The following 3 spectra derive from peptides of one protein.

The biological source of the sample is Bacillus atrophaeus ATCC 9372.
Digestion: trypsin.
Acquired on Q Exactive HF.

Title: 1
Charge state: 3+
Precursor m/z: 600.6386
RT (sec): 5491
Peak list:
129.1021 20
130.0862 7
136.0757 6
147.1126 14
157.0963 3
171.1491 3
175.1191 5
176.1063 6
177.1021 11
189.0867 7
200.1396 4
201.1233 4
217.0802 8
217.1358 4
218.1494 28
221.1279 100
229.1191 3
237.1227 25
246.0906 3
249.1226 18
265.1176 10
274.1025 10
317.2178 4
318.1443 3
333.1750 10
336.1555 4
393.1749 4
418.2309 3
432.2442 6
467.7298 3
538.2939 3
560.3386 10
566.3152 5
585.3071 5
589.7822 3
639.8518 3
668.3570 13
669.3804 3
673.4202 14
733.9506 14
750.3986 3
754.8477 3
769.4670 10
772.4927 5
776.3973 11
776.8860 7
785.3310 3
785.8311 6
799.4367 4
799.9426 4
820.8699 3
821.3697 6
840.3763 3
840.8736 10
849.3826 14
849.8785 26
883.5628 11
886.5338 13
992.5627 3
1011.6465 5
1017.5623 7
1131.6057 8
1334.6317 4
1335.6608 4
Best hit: TFSEGFNMNVIKVDAK
P(correct): 99%
What each peak is:
- 147.1126: y1 +K
- 218.1494: y2 +A
- 333.1750: y3 +D
- 432.2442: y4 +V
- 560.3386: y5 +K
- 673.4202: y6 +I
- 772.4927: y7 +V
- 886.5338: y8 +N
- 1017.5623: y9 +M
- 1131.6057: y10 +N
- 566.3152: y10++
- 639.8518: y11++ +F
- 668.3570: y12++ +G
- 776.3973: y14++ +SE
- 249.1226: b2 +TF
- 336.1555: b3 +S
- 129.1021: y1-H2O
- 130.0862: y1-NH3
- 200.1396: y2-H2O
- 201.1233: y2-NH3
- 318.1443: b3-H2O
- 221.1279: a2
- 189.0867: int(SE-CO)
- 217.0802: int(SE)
- 246.0906: int(NM)
- 274.1025: int(SEG)

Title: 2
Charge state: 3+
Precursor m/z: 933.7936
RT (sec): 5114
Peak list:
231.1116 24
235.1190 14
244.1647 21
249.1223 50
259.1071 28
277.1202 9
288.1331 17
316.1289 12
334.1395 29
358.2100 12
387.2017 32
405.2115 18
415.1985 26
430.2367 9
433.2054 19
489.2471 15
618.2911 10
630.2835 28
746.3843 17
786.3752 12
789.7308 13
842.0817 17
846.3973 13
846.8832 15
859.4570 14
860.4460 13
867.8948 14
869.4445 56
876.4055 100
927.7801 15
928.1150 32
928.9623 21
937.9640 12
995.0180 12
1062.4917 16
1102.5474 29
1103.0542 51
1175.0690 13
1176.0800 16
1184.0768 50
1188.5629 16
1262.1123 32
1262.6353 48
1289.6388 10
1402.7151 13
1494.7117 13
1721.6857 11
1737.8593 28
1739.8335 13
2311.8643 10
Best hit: EFGVYSELHPHTLTAEEIKEMNPK
P(correct): 99%
What each peak is:
- 244.1647: y2 +PK
- 358.2100: y3 +N
- 489.2471: y4 +M
- 618.2911: y5 +E
- 746.3843: y6 +K
- 859.4570: y7 +I
- 430.2367: y7++
- 1289.6388: y11
- 1402.7151: y12 +L
- 1737.8593: y15 +PHT
- 869.4445: y15++
- 937.9640: y16++ +H
- 1102.5474: y19++ +SEL
- 1184.0768: y20++ +Y
- 1262.1123: y22++ +GV
- 277.1202: b2 +EF
- 334.1395: b3 +G
- 433.2054: b4 +V
- 1062.4917: b9
- 860.4460: y15-H2O++
- 928.9623: y16-H2O++
- 1175.0690: y20-H2O++
- 259.1071: b2-H2O
- 316.1289: b3-H2O
- 415.1985: b4-H2O
- 249.1223: a2
- 405.2115: a4
- 927.7801: precursor-H2O+++
- 928.1150: precursor-NH3+++
- 235.1190: int(HP)
- 1103.0542: y19++ isotope

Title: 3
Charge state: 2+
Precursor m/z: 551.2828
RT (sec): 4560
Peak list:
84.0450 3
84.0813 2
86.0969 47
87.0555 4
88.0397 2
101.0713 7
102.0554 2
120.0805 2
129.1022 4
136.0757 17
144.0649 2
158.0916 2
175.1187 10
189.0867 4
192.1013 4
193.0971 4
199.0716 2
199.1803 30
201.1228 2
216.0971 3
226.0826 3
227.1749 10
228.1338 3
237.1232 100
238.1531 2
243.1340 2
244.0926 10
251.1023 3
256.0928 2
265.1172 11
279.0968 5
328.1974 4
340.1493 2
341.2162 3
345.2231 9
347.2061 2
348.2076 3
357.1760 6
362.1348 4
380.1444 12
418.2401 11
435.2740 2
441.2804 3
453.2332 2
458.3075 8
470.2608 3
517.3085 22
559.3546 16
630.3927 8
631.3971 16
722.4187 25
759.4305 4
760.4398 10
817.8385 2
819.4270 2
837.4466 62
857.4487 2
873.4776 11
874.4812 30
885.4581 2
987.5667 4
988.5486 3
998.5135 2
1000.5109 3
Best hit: TYDYTIGIR
P(correct): 99%
What each peak is:
- 175.1187: y1 +R
- 345.2231: y3 +GI
- 458.3075: y4 +I
- 559.3546: y5 +T
- 722.4187: y6 +Y
- 837.4466: y7 +D
- 1000.5109: y8 +Y
- 265.1172: b2 +TY
- 380.1444: b3 +D
- 158.0916: y1-NH3
- 328.1974: y3-NH3
- 441.2804: y4-NH3
- 819.4270: y7-H2O
- 362.1348: b3-H2O
- 237.1232: a2
- 251.1023: int(YD-CO)
- 279.0968: int(YD)
- 86.0969: Imm-L/I
- 88.0397: Imm-D
- 136.0757: Imm-Y
Another precursor seems to contribute: LLNEIVATAR [z=2] - b2 227.1749, b3 341.2162, y4 418.2401, b4 470.2608, y5 517.3085, y6 630.3927, y7 759.4305, y8 873.4776

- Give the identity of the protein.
  GMP synthase [glutamine-hydrolyzing] (guaA, A0ABN3Z535).

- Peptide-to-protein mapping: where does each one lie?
  EFGVYSELHPHTLTAEEIKEMNPK (28-51), TFSEGFNMNVIKVDAK (267-282), TYDYTIGIR (453-461).

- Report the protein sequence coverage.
  The sequence coverage is 49 of 513 residues, equal to 10%.